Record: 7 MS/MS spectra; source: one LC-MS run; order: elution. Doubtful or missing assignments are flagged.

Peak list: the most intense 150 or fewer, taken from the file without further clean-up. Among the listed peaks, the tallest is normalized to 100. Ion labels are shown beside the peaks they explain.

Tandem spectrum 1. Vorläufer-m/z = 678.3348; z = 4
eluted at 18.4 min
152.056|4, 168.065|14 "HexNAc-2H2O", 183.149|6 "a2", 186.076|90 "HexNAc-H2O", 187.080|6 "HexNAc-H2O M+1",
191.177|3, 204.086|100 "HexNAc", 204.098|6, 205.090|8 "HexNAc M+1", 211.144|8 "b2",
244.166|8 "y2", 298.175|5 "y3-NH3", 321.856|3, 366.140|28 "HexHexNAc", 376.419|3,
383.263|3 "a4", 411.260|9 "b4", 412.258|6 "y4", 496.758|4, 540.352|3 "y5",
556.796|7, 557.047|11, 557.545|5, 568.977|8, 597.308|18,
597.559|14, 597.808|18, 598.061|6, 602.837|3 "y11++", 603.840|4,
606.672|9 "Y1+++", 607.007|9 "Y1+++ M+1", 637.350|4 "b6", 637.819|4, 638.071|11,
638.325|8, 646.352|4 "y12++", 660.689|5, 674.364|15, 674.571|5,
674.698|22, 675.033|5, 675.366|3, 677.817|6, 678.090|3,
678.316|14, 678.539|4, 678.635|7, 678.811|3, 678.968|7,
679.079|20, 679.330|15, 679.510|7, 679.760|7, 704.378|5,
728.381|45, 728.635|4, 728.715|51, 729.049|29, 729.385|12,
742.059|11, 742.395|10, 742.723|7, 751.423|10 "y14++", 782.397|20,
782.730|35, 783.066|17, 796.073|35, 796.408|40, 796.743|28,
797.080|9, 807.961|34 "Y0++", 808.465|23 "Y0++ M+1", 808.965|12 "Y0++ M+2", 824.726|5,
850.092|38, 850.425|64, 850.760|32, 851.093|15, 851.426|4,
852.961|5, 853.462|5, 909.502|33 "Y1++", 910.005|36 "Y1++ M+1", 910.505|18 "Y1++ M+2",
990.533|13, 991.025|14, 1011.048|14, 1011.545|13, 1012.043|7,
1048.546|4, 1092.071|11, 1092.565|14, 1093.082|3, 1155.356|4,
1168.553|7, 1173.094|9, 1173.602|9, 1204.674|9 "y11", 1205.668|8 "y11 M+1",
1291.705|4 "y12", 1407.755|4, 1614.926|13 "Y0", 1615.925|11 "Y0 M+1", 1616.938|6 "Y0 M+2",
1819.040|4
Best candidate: IPLSPEVTHTKPAPK and O-linked sugar of composition HexNAc3Hex3 (+1095.397 Da), position not fixed by the fragments (highly likely)

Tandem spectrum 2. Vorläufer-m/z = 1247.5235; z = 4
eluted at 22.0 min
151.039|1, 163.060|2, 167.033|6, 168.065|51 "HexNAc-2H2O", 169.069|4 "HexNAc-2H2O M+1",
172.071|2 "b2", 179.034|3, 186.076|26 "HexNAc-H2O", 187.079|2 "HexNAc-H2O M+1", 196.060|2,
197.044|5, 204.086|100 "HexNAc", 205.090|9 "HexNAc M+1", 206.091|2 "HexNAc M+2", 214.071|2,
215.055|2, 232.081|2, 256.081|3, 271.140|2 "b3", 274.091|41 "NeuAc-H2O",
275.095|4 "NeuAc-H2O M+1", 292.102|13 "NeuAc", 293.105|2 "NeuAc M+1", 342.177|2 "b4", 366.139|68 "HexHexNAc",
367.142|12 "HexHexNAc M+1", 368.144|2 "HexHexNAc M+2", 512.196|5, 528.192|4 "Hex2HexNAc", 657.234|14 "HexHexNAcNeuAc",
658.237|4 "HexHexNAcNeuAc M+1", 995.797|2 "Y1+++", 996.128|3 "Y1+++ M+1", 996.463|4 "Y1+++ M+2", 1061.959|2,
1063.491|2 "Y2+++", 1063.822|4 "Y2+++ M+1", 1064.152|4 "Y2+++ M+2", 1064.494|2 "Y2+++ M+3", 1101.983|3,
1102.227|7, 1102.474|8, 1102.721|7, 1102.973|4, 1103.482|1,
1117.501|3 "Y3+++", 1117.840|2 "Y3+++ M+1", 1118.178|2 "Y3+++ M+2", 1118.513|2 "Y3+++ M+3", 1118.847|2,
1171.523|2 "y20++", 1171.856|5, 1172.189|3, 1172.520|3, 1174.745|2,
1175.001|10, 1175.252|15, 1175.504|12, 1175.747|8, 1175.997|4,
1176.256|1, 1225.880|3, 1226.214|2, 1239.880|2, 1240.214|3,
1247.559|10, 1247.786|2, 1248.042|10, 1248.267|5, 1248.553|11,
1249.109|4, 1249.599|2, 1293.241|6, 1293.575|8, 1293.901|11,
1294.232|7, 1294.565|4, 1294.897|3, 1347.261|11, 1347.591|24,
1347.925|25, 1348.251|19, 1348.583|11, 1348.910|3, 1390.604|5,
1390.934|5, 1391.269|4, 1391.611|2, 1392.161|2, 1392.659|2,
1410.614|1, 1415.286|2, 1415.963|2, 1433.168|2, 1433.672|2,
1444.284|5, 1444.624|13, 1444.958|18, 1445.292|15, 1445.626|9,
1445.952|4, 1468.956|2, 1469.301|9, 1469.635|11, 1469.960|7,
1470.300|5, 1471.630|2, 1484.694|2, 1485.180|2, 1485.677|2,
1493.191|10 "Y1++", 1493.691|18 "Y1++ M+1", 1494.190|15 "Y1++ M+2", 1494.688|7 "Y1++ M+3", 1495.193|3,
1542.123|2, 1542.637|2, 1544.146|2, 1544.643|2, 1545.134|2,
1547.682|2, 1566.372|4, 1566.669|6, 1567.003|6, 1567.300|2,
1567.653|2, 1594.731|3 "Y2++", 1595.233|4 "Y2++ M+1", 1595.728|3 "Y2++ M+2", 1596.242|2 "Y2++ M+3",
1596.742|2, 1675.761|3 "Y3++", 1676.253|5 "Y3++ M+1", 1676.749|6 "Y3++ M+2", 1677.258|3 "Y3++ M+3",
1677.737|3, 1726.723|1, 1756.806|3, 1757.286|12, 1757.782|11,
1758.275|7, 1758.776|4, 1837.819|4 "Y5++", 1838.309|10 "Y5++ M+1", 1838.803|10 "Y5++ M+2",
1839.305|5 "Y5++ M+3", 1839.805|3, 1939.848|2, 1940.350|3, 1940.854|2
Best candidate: GNVAVTVSGHTC[+57.0215]QHWSAQTPHTHNR carrying about 2205 Da of N-glycan of unsettled composition (highly likely)

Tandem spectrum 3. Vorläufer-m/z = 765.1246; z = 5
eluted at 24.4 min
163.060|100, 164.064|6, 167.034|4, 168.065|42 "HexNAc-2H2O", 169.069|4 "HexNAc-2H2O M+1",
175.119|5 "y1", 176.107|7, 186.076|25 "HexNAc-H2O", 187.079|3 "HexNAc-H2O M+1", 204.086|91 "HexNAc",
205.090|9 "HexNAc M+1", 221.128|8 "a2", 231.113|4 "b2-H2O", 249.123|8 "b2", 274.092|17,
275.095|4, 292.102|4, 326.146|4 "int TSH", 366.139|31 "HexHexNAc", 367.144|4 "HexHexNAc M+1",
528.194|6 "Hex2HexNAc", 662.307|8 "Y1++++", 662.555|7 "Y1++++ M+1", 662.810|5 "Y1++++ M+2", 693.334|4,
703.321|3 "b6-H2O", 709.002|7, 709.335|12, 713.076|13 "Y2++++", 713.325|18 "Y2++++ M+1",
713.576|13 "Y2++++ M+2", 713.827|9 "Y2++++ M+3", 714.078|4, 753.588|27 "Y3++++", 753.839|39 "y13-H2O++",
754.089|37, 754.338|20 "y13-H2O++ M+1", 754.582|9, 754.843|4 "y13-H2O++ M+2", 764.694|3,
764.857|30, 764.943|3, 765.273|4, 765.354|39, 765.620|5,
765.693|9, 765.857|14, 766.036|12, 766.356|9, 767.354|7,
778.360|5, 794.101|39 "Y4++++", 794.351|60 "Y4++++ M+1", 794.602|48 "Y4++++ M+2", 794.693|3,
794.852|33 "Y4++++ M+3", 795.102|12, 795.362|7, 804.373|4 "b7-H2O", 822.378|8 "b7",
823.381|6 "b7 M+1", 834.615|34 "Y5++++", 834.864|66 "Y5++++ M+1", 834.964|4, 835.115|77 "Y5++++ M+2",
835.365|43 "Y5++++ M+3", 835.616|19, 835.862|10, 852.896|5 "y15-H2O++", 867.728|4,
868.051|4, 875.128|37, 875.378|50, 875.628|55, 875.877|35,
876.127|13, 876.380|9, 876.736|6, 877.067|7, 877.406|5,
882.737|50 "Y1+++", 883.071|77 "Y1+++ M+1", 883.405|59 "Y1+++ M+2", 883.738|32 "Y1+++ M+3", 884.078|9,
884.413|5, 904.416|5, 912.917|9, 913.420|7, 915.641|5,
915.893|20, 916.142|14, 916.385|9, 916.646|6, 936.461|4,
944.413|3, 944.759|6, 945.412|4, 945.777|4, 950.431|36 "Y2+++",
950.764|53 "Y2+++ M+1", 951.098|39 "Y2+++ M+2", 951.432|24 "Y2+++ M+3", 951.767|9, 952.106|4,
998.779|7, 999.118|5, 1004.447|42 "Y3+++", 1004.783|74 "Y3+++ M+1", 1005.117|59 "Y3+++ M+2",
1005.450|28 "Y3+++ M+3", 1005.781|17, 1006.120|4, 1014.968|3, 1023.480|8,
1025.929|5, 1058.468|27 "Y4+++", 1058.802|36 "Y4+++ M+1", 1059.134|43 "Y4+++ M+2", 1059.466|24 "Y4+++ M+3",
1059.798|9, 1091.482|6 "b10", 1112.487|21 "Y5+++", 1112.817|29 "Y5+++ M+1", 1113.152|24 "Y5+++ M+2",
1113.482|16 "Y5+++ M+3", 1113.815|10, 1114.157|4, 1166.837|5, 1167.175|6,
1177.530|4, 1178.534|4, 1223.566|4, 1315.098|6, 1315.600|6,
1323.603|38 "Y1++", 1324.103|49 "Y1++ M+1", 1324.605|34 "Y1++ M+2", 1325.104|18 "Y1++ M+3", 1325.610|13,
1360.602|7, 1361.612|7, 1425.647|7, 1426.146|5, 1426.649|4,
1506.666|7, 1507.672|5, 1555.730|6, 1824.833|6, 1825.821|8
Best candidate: FTFTSHTPGDHQIC[+57.0215]LHSNSTR carrying about 1378 Da of N-glycan of unsettled composition (highly likely)

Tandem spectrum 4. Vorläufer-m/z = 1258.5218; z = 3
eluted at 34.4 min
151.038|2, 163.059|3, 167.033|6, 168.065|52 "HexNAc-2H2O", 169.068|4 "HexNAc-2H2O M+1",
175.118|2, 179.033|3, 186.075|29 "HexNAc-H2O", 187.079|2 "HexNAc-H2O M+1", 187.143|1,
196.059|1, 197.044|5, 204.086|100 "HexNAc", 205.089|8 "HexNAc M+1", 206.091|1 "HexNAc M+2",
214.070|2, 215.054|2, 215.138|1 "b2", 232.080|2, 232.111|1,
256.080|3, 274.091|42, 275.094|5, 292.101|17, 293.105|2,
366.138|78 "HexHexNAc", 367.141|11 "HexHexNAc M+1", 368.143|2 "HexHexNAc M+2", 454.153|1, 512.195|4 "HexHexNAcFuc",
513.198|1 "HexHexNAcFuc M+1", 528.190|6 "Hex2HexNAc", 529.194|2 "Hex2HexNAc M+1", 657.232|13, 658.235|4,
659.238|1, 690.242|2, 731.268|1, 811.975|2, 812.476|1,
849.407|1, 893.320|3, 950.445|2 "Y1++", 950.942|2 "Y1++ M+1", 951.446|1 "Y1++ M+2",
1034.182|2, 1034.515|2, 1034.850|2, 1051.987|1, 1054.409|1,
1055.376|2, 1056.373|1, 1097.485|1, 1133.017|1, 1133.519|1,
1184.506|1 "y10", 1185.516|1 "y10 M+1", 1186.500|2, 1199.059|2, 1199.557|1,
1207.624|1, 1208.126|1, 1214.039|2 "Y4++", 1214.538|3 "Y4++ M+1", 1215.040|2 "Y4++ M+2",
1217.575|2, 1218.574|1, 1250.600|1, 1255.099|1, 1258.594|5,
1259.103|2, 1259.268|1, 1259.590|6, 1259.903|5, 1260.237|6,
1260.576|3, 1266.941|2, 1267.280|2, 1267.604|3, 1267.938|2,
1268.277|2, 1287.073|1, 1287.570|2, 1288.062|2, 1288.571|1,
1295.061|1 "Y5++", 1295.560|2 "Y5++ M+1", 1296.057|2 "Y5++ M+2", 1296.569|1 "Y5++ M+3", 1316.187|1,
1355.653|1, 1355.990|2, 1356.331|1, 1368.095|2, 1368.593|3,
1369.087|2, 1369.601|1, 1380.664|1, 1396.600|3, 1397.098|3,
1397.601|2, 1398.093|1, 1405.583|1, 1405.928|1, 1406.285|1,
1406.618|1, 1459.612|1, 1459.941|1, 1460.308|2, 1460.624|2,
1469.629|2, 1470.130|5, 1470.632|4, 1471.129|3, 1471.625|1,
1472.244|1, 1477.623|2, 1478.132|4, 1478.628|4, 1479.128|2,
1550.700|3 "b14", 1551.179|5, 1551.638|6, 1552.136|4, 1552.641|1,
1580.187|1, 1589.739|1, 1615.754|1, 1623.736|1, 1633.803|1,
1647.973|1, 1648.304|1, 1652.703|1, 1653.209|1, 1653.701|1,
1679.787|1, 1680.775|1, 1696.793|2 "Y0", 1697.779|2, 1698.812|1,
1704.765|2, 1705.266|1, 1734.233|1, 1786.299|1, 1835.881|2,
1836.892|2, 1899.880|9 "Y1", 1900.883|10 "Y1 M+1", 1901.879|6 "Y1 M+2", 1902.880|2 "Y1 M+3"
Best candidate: TLLNASC[+57.0215]DNMLM[+15.9949]GIK carrying about 2077 Da of N-glycan of unsettled composition (highly likely)

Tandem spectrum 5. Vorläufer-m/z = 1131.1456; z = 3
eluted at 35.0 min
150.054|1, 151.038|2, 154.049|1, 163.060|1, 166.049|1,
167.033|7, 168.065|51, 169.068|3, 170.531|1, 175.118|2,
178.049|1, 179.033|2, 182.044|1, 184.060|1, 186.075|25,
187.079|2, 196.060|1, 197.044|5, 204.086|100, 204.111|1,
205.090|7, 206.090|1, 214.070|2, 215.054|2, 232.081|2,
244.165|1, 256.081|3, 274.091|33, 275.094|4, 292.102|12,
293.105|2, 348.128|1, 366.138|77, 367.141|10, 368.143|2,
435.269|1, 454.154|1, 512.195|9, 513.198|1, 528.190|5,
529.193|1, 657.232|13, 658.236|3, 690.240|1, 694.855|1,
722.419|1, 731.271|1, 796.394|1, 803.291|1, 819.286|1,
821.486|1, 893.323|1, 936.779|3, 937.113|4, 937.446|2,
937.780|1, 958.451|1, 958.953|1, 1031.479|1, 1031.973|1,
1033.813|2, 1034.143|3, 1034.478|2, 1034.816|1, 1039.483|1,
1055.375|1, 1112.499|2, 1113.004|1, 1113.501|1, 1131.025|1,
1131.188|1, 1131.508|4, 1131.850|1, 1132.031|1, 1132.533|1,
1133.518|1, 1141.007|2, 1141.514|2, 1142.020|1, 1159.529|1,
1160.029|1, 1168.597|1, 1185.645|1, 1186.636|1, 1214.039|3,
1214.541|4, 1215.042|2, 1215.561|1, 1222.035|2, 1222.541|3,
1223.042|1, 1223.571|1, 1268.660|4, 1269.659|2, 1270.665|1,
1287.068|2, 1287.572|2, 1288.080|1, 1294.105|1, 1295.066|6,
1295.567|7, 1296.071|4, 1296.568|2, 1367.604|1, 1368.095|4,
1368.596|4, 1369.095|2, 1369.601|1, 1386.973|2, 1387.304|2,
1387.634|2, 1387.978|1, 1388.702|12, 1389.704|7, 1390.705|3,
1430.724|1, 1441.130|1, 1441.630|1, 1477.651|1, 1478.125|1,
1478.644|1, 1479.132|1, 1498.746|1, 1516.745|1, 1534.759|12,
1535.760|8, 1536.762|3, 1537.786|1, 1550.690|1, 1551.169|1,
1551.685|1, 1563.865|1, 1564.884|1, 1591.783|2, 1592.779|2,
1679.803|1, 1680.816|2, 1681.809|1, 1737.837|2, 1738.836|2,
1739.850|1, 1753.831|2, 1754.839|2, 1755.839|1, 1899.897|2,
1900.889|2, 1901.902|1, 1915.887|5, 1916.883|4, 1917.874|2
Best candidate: no reliable match

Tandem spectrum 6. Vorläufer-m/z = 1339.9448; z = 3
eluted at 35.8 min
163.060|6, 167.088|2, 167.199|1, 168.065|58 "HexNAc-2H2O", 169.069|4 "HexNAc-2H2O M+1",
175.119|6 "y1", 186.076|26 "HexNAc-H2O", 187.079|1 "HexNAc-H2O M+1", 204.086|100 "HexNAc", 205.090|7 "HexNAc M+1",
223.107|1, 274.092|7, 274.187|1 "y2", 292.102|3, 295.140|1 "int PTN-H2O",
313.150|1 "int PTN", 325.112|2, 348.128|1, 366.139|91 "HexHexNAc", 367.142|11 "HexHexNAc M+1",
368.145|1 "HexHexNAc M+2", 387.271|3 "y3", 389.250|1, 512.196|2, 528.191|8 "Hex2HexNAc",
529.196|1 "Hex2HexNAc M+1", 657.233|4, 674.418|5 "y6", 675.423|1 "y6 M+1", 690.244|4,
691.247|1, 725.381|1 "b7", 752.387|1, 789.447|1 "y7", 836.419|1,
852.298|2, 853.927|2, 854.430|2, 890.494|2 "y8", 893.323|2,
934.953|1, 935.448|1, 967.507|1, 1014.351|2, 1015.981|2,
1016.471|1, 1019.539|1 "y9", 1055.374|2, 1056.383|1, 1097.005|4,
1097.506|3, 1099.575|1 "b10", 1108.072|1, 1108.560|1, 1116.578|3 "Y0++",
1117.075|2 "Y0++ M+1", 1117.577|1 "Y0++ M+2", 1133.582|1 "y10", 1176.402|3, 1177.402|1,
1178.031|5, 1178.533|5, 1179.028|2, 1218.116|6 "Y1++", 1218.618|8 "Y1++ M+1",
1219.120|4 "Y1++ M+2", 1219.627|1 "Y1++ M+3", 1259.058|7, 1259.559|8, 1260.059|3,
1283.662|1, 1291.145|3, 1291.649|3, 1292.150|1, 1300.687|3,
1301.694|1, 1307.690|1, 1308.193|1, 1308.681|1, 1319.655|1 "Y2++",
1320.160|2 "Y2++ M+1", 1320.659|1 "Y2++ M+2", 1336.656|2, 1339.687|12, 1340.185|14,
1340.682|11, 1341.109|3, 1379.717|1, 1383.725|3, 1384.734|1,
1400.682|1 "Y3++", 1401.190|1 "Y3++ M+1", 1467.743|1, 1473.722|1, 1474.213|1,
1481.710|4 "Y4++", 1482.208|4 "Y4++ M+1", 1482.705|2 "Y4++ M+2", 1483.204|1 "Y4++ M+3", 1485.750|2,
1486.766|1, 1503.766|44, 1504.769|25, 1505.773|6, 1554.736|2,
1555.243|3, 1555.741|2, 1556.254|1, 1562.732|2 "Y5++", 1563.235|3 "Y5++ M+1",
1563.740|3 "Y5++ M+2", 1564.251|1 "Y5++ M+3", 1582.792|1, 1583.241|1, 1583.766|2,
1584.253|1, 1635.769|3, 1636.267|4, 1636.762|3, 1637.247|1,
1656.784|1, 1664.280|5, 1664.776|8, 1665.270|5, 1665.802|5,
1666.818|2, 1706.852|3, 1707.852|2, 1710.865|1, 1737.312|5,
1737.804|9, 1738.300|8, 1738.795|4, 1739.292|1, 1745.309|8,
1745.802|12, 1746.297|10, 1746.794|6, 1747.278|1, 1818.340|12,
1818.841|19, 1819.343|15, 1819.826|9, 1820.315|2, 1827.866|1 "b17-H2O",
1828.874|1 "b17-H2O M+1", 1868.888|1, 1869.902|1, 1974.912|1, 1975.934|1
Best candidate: LDAPTNLQFVNETDSTVLVR plus an N-glycan near 1785 Da; its composition is open, taking the precursor as the M+1 isotope peak (highly likely)

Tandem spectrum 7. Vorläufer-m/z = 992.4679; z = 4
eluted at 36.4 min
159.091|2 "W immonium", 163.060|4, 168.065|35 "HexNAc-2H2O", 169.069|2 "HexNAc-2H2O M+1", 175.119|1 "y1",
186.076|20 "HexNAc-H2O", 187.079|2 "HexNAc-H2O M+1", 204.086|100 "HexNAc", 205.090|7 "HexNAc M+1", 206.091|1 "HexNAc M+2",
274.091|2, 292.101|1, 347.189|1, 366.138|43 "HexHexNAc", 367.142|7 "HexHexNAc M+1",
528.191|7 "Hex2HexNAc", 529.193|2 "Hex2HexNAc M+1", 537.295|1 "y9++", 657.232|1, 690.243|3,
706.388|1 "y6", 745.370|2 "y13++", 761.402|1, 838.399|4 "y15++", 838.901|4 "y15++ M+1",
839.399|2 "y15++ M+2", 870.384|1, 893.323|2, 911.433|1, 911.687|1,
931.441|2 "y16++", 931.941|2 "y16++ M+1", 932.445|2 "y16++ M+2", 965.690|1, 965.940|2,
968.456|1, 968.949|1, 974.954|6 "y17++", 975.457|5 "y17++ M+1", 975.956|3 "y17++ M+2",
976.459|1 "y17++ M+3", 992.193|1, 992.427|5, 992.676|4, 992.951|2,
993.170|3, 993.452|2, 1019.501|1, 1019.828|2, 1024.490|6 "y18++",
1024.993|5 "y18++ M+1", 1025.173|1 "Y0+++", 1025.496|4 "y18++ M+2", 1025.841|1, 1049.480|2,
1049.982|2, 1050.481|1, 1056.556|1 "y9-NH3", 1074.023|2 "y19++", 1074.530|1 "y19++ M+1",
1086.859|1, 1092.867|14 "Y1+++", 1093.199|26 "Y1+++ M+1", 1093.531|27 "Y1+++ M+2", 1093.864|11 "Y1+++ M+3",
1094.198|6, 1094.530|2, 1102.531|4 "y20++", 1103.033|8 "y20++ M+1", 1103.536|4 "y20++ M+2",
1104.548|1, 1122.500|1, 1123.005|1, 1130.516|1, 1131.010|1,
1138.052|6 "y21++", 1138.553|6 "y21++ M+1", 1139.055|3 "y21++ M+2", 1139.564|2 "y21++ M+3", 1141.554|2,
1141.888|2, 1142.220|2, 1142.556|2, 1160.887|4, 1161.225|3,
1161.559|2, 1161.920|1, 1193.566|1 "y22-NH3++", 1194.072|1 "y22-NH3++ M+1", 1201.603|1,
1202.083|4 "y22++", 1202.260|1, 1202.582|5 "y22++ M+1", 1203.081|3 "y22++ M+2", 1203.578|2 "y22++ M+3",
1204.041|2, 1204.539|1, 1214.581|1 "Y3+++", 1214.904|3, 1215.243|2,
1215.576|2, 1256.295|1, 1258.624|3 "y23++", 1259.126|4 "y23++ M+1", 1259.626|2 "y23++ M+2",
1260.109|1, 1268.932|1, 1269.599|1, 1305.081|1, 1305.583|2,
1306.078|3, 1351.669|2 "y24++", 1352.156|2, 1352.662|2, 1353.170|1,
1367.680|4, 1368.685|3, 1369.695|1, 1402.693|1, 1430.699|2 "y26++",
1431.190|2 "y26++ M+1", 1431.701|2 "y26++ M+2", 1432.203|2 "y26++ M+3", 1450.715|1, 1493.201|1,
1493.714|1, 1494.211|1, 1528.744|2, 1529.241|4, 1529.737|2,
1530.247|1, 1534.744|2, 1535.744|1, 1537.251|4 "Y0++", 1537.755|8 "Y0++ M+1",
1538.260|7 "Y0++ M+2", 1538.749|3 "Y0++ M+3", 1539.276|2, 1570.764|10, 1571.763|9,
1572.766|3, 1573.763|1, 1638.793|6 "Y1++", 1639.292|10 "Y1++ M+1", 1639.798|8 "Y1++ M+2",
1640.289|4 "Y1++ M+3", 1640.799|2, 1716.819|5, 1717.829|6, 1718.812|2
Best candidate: VNGTWLQAGVVSWGEGC[+57.0215]AQPNRPGIYTR carrying about 892 Da of N-glycan of unsettled composition, taking the precursor as the M+1 isotope peak (highly likely)

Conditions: The digest was prepared with trypsin. Fragmentation type: HCD.